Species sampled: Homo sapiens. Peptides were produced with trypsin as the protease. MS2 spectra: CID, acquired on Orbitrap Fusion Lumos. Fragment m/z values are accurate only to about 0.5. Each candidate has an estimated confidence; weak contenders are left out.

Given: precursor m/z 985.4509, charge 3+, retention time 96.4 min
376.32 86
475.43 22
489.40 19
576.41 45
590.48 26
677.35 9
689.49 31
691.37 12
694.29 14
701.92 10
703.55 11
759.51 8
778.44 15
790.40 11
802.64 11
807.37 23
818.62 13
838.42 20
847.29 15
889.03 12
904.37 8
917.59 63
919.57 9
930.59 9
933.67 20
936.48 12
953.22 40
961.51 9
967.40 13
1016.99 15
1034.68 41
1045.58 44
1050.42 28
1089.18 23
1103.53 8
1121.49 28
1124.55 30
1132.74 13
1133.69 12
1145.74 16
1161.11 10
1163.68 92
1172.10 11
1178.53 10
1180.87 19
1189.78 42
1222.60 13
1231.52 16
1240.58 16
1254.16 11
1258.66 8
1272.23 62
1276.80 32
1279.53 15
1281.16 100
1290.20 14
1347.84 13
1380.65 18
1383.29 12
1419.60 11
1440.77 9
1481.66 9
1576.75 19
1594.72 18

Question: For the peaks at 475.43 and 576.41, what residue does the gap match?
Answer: The gap equals 100.98 and corresponds to threonine (T), which has a residue mass of 101.05.

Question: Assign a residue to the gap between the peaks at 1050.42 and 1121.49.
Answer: The gap comes to 71.07. The residue that fits is alanine (A), residue mass 71.04.

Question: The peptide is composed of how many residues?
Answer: Peptide length = 29 residues.

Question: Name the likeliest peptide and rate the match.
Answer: [+42.0106]-M[+15.9949]EEEGGSSGGAAGTSADGGDGGEQLLTVK[+229.1629]
Chance of being right: 99%

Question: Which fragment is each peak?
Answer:
  1281.16 b28-H2O^2
  376.32 y1
  917.59 y17^2
  576.41 y3
  1045.58 y21^2
  1189.78 y25^2
  953.22 y18^2
  689.49 y4
  1050.42 b11
  1121.49 b12
  1089.18 y22^2
  475.43 y2
  838.42 y15^2
  1231.52 b27-H2O^2
  1240.58 b27^2
  847.29 b8-H2O
  1016.99 y20^2
  1279.53 b14
  778.44 b7
  1290.20 b28^2
  1132.74 y23^2
  1383.29 y28^2
  691.37 b6
  889.03 y16^2
  802.64 y5
  1254.16 y26^2
  1419.60 b16-H2O
  1178.53 b13
  1161.11 y24^2
  701.92 y12^2
  930.59 y6
  759.51 y13^2
  904.37 b9-H2O

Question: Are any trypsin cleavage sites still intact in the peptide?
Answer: None were missed.

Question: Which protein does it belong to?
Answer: Ribosomal protein S6 kinase alpha-5 (RPS6KA5, O75582), residues 1 to 29.

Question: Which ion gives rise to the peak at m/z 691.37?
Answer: The peak at m/z 691.37 belongs to b6, i.e. the first 6 residues (MEEEGG), charge 1+.